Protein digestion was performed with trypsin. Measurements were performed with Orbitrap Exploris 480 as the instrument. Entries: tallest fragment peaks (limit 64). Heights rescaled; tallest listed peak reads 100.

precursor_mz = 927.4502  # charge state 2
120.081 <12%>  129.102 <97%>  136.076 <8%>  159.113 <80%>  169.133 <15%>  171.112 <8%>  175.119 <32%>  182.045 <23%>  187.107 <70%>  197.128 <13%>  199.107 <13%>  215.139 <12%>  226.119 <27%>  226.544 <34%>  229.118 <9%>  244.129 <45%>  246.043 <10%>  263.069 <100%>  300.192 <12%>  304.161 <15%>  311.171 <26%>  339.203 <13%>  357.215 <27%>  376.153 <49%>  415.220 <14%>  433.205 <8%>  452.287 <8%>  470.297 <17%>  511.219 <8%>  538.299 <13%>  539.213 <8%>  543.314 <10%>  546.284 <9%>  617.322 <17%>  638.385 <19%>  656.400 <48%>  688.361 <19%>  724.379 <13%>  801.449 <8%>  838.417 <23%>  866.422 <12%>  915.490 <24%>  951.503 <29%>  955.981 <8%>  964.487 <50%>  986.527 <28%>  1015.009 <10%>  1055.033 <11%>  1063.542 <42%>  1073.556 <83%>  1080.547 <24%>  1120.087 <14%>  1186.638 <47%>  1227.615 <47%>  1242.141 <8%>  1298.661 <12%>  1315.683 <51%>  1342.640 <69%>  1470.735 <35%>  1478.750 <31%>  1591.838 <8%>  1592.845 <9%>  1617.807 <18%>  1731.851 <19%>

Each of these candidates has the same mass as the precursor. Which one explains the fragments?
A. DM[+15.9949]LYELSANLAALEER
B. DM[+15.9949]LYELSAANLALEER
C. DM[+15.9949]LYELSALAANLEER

Chosen: A (DM[+15.9949]LYELSANLAALEER).

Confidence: 0.99
Peak labels: 136.076: imm(Y) | 175.119: y1 | 263.069: b2 | 304.161: y2 | 376.153: b3 | 433.205: y3 | 511.219: a4 | 539.213: b4 | 546.284: y4 | 617.322: y5 | 688.361: y6 | 801.449: y7 | 915.490: y8 | 986.527: y9 | 1073.556: y10 | 1186.638: y11 | 1298.661: y12-NH3 | 1315.683: y12 | 1478.750: y13 | 1591.838: y14 | 1592.845: y14 13C
Looks chimeric with: SVIDKLPTPVNFKDFELNWYTVR (3+, m/z 927.82): 187.107: b2 | 300.192: b3 | 415.220: b4 | 538.299: y4 | 543.314: b5 | 656.400: b6 | 724.379: y5 | 838.417: y6 | 951.503: y7 | 1080.547: y8 | 1227.615: y9 | 1342.640: y10 | 1470.735: y11 | 1617.807: y12 | 1731.851: y13